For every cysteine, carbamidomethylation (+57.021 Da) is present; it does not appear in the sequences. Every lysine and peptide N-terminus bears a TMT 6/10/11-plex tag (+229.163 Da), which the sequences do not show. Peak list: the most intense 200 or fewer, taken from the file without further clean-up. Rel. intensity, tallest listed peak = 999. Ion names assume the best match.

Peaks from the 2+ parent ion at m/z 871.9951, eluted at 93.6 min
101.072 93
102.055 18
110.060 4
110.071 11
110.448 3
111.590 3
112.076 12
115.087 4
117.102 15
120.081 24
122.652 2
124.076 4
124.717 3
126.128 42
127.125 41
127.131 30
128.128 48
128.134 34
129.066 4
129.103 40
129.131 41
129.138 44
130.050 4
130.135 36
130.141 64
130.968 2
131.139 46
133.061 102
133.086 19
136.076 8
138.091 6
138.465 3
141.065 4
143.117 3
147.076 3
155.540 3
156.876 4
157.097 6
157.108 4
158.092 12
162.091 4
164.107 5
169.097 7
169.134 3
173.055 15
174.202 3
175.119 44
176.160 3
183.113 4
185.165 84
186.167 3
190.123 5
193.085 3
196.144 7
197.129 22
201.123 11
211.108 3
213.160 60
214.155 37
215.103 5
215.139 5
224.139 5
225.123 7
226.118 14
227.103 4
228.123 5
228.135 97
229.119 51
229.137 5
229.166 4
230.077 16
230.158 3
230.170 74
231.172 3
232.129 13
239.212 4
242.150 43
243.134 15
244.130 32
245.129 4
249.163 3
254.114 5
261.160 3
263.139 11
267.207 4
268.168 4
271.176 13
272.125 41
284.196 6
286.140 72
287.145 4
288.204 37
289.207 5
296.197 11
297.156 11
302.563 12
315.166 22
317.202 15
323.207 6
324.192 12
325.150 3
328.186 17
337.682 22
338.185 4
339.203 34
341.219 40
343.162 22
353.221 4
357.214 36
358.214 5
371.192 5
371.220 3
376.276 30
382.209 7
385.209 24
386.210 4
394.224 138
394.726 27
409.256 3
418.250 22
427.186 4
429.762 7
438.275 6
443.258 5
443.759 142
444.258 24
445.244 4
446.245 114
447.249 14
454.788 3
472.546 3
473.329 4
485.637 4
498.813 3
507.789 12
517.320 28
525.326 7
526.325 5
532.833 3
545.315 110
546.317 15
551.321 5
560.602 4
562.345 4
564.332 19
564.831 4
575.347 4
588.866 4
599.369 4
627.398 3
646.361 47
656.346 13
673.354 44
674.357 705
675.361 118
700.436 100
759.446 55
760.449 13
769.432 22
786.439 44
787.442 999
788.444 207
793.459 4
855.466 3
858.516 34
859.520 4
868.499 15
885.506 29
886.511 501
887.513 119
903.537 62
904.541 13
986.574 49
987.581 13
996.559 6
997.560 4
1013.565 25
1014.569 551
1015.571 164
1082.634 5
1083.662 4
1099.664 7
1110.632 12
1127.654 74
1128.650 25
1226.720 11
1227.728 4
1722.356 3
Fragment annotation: 101.072: Imm-Q | 102.055: Imm-E | 126.128: tag reporter | 127.125: tag reporter | 127.131: tag reporter | 128.128: tag reporter | 128.134: tag reporter | 129.103: int(GV-28) | 129.131: tag reporter | 129.138: tag reporter | 130.135: tag reporter | 130.141: tag reporter | 131.139: tag reporter | 133.061: y1 | 157.097: int(GV) | 173.055: int(DG) | 185.165: int(LV-28) | 186.167: int(LV-28) 13C | 201.123: int(EV-28) | 211.108: int(EV-18) | 213.160: int(LV) | 214.155: int(QI-28) | 215.103: y2-17 | 215.139: int(EL-28) | 225.123: int(EL-18) | 228.135: int(VQ) | 229.119: int(EV) | 229.137: int(VQ) 13C | 230.170: intact tag | 231.172: intact tag 13C | 232.129: y2 | 242.150: int(QI) | 243.134: int(EL) | 272.125: y3-17 | 286.140: int(IDG) | 287.145: int(IDG) 13C | 317.202: b1 | 328.186: int(VID) | 341.219: int(LVQ) | 385.209: int(VIDG) | 386.210: int(VIDG) 13C | 418.250: a2 | 446.245: b2 | 447.249: b2 13C | 517.320: a3 | 545.315: b3 | 546.317: b3 13C | 646.361: a4 | 656.346: b4-18 | 674.357: b4 | 675.361: b4 13C | 759.446: a5 | 760.449: a5 13C | 769.432: b5-18 | 787.442: b5 | 788.444: b5 13C | 858.516: a6 | 859.520: a6 13C | 868.499: b6-18 | 886.511: b6 | 887.513: b6 13C | 986.574: a7 | 987.581: a7 13C | 996.559: b7-18 | 997.560: b7-18 13C | 1014.569: b7 | 1015.571: b7 13C | 1099.664: a8 | 1110.632: b8-17 | 1127.654: b8 | 1128.650: b8 13C | 1226.720: b9 | 1227.728: b9 13C
Peptide candidates:
1. SEVELVQIVIDGVN | medium
2. SEVELVQLVIDGVN | very low
The I/L forms fit the peaks equally well.
Observed mass: 1741.976 Da

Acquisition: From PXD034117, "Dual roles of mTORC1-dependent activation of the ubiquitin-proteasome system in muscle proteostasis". Taxon: Mus musculus. The sample: material: skeletal muscle. Digestion protease: trypsin. Measurements were performed with Q Exactive HF as the instrument.